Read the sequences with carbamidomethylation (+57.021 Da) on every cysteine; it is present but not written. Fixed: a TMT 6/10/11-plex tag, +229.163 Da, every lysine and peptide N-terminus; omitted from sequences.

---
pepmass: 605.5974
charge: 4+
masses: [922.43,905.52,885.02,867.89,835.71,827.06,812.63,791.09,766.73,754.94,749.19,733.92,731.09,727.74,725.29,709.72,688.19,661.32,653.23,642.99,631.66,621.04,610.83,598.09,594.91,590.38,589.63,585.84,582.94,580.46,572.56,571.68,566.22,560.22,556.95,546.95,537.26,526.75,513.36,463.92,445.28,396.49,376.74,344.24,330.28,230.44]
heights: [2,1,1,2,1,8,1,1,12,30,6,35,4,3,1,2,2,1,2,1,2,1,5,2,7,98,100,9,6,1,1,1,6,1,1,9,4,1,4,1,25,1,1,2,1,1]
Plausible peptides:
1) KVSDYQKASDM[+15.9949]SK (prob. 99%)
Mods: oxidation on M11
Formula: C94[13C]16H183N21[15N]4O32S
Calculated mass: 2418.3600 Da
Precursor mass error: +0.2 ppm
Explained intensity: 34%
Cleavages seen: 4 of 12
Source protein: Ribonucleoside-diphosphate reductase small chain 2 (RNR4, P49723)
Position in protein: 319-331
Protein's organism: Saccharomyces cerevisiae
Annotation: 590.38: b6(2+); 445.28: y2-18 or b4(2+); 766.73: y9(2+); 867.89: y11(2+); 653.23: b11(3+)

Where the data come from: The sample is from Saccharomyces cerevisiae. Experimental condition: run type: fraction series; method: TMT 2-plex, multinotch SPS-MS3, Orbitrap Fusion; fraction: fraction 3. Fragments were measured at unit resolution, so match them within 0.5 m/z.